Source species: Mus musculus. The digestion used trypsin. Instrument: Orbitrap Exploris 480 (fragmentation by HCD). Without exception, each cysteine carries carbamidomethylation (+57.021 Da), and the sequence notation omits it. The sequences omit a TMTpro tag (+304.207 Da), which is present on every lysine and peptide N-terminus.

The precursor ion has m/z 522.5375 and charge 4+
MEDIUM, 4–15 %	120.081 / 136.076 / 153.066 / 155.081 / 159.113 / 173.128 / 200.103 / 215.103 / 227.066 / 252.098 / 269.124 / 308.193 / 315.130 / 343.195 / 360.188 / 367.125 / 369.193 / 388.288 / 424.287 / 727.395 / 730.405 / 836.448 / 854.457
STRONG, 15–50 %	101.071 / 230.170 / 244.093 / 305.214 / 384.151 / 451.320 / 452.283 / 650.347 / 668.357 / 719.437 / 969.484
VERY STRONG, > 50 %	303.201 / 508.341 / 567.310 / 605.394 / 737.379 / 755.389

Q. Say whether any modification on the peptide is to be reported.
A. No, none.

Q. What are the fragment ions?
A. 101.071 = imm(Q), 120.081 = imm(F), 155.081 = internal PG, 200.103 = internal QA, 215.103 = internal VD, 244.093 = internal DQ, 269.124 = internal NPG, 303.201 = y3^2, 305.214 = cleaved tag, 315.130 = internal DQA, 424.287 = a1, 451.320 = y1, 452.283 = b1, 508.341 = y2, 567.310 = b2, 605.394 = y3, 650.347 = b3-18, 668.357 = b3, 719.437 = y4, 727.395 = a4, 737.379 = b4-18, 755.389 = b4, 836.448 = b5-18, 854.457 = b5, 969.484 = b6

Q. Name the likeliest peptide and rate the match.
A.
* FDTSVDQASINPGK (near certain, 99%)

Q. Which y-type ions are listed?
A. y1, y2, y3 and y4.

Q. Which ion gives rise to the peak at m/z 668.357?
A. m/z 668.357 corresponds to b3, i.e. the first 3 residues (FDT), charge 1+.